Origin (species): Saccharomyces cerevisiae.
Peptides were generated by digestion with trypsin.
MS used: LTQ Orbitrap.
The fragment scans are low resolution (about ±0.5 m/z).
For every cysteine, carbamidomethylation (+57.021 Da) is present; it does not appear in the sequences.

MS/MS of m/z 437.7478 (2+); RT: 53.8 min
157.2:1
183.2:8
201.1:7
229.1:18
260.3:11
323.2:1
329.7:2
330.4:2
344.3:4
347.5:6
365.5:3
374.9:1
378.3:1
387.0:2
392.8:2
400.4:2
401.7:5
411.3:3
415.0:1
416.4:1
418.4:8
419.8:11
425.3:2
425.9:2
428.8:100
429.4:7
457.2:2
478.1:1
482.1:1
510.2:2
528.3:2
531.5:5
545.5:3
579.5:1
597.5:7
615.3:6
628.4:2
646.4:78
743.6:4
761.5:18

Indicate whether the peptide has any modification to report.
The answer is no.

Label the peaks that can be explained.
y2 +LK 260.3 | y3 +S 347.5 | y4 +A 418.4 | y5 +L 531.5 | y6 +D 646.4 | y7 +D 761.5 | b2 +LD 229.1 | b3 +D 344.3 | b5 +LA 528.3 | b6 +S 615.3 | y4-H2O 400.4 | y7-H2O 743.6 | b6-H2O 597.5 | precursor-H2O 2+ 428.8

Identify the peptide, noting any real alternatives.
#1 LDDLASLK 0.99